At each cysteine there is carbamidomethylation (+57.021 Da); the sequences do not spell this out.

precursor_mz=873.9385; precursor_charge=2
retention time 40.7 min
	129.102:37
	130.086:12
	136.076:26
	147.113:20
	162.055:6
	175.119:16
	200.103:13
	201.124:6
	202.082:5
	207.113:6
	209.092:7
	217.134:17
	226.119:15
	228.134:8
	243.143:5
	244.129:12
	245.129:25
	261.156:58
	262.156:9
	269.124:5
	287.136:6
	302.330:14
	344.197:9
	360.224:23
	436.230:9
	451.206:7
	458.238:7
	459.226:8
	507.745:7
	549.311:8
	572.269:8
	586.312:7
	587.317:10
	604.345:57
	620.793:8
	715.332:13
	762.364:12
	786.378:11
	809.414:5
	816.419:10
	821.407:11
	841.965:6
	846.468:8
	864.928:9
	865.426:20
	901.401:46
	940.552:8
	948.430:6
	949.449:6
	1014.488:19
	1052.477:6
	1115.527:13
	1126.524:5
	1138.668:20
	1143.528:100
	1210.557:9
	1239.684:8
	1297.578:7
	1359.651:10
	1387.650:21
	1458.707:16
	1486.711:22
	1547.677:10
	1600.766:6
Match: DRSNIEADLEPFVNK
Match probability: 0.99
Next best: nothing close
Chemical formula: C75H119N21O27
Calculated monoisotopic mass: 1745.8584 Da
Explained intensity: 70%
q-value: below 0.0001
Measured neutral mass: 1745.862 Da
Order taken from the database: R2-E6
Fragment annotation:
	129.102:37 y1-H2O+
	130.086:12 y1-NH3+
	136.076:26 unknown
	147.113:20 y1+
	162.055:6 unknown
	175.119:16 unknown
	200.103:13 unknown
	201.124:6 unknown
	202.082:5 int(SN)
	207.113:6 unknown
	209.092:7 unknown
	217.134:17 int(PF-CO)
	226.119:15 unknown
	228.134:8 int(NI)
	243.143:5 y2-H2O+
	244.129:12 y2-NH3+
	245.129:25 int(PF)
	261.156:58 y2+
	262.156:9 unknown
	269.124:5 unknown
	287.136:6 unknown
	302.330:14 unknown
	344.197:9 int(PFV)
	360.224:23 y3+
	436.230:9 unknown
	451.206:7 b8++
	458.238:7 int(PFVN)
	459.226:8 unknown
	507.745:7 b9++
	549.311:8 unknown
	572.269:8 b10++
	586.312:7 unknown
	587.317:10 y5-NH3+
	604.345:57 y5+
	620.793:8 b11++
	715.332:13 b6+
	762.364:12 unknown
	786.378:11 b7+
	809.414:5 unknown
	816.419:10 y14++
	821.407:11 unknown
	841.965:6 unknown
	846.468:8 y7+
	864.928:9 prec-H2O++
	865.426:20 prec-NH3++
	901.401:46 b8+
	940.552:8 unknown
	948.430:6 unknown
	949.449:6 unknown
	1014.488:19 b9+
	1052.477:6 unknown
	1115.527:13 a10+
	1126.524:5 unknown
	1138.668:20 unknown
	1143.528:100 b10+
	1210.557:9 unknown
	1239.684:8 unknown
	1297.578:7 unknown
	1359.651:10 a12+
	1387.650:21 b12+
	1458.707:16 y13-NH3+
	1486.711:22 b13+
	1547.677:10 unknown
	1600.766:6 b14+

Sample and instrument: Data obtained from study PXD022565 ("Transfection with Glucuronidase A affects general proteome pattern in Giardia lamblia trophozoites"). Biological source: Giardia duodenalis assemblage B. The sample: strain: WBC6; material: trophozoites; genotype: wild type (untransfected); medium: modified TYI-S-33. Proteins were cut into peptides with trypsin. Acquired on Q Exactive HF with HCD.